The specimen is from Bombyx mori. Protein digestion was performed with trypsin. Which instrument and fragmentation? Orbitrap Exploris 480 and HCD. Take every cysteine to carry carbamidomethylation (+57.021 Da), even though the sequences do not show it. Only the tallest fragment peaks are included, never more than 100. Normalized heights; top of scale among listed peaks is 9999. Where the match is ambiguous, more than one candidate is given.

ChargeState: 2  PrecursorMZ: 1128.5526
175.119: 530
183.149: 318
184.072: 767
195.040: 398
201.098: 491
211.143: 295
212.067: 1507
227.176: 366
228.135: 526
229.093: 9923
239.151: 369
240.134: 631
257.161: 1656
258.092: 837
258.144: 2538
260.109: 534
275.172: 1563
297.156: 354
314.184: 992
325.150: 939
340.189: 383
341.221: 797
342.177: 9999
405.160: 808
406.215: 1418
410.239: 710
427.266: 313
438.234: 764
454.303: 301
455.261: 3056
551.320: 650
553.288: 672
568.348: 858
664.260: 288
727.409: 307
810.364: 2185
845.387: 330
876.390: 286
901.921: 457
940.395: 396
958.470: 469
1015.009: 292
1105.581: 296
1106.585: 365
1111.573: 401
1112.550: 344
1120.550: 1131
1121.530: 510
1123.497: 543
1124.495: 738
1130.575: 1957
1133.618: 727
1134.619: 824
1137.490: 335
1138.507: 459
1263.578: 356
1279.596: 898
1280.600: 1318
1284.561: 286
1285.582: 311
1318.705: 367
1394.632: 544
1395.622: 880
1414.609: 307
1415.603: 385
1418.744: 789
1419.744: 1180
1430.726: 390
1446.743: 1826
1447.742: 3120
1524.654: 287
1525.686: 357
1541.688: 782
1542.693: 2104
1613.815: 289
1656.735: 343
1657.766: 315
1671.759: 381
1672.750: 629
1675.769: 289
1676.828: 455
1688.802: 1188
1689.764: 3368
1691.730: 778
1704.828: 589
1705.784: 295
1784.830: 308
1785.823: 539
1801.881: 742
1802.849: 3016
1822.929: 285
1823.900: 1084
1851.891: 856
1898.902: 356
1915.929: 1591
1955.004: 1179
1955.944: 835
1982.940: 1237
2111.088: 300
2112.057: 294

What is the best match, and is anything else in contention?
{"NNLLLFFDRPSEPCFMQK": "99%"}

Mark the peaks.
201.098,a2
212.067,b2-NH3
227.176,internal-LL
228.135,internal-NL
229.093,b2
257.161,y2-H2O
258.092,internal-PC
258.144,y2-NH3
260.109,internal-MQ
275.172,y2
314.184,a3
325.150,b3-NH3
341.221,internal-NLL
342.177,b3
405.160,internal-PCF
406.215,y3
427.266,a4
438.234,b4-NH3
454.303,internal-NLLL
455.261,b4
551.320,b5-NH3
553.288,y4
568.348,b5
664.260,internal-PCFMQ
810.364,y6
1123.497,y9
1124.495,y9+i
1133.618,b9
1134.619,b9+i
1279.596,y10
1280.600,y10+i
1394.632,y11
1418.744,a12
1419.744,a12+i
1446.743,b12
1447.742,b12+i
1524.654,y12-NH3
1541.688,y12
1671.759,y13-NH3
1672.750,y13-NH3+i
1784.830,y14-NH3
1785.823,y14-NH3+i

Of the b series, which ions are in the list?
b2, b3, b4, b5, b9 and b12.